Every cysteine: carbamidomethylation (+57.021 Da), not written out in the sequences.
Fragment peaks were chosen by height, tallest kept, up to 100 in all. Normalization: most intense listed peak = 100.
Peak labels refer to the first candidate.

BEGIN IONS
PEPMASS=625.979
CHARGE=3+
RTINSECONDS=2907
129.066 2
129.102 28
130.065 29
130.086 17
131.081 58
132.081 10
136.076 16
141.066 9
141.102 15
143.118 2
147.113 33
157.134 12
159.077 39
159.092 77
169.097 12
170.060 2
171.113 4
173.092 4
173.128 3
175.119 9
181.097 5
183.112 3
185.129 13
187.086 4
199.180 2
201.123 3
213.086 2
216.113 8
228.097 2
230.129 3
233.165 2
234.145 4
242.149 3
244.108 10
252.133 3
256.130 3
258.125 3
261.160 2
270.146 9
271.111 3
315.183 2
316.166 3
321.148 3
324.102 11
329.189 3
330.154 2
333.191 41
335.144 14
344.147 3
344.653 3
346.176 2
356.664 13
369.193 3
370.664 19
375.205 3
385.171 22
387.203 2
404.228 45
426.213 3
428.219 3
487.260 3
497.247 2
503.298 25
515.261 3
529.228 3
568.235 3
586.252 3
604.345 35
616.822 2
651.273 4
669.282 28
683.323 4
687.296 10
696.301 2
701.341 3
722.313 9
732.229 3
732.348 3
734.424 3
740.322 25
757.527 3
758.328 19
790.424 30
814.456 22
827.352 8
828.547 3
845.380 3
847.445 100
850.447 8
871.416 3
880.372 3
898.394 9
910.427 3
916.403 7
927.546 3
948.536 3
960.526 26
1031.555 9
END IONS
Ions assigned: y1 +K 147.11; y2 +W 333.19; y3 +A 404.23; y4 +V 503.30; y5 +T 604.35; y6 +W 790.42; y7 +G 847.45; y8 +L 960.53; y9 +A 1031.56; b2 +SA 159.08; b3 +P 256.13; b5 +AT 428.22; b8 +DGS 687.30; b11 +GTA 916.40; y1-H2O 129.10; y1-NH3 130.09; y2-H2O 315.18; y2-NH3 316.17; y3-NH3 387.20; b2-H2O 141.07; b8-H2O 669.28; b10-H2O 827.35; b11-H2O 898.39; a2 131.08; AP-CO internal 141.10; LG-CO internal 143.12; AL-CO internal 157.13; AP internal 169.10; LG internal 171.11; AT internal 173.09; TV-CO internal 173.13; TV-H2O internal 183.11; AL internal 185.13; TV internal 201.12; GW-CO internal 216.11; AW-CO internal 230.13; ALG internal 242.15; GW internal 244.11; PAT-H2O internal 252.13; AW internal 258.13; PAT internal 270.15; PATD internal 385.17; PATDGS internal 529.23; imm(W) 159.09
Sequence: SAPATDGSGTALGWTVAWK
Probability: 99%
Mods: none
Elemental formula: C84H126N22O27
Calculated monoisotopic mass: 1874.9163 Da
Matched intensity: 71%
Backbone bonds with an ion: 13 of 18
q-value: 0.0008
From protein: Streptavidin (P22629)
Residues: 86-104
Taxon: Streptomyces avidinii
Precursor neutral mass: 1874.915 Da

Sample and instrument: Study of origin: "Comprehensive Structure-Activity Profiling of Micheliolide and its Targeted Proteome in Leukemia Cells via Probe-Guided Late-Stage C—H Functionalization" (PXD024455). The sample originates from Homo sapiens. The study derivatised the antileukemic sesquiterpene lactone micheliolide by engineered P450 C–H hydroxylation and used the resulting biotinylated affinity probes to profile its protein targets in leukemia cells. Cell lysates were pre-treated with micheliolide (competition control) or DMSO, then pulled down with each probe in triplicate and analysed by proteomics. Conditions of this sample: strain: M9-ENL1; material: cell lysate; extract: neutravidin pull-down with biotinylated micheliolide probe. Enzymatic digestion was performed using trypsin. These are HCD spectra acquired on Q Exactive Plus.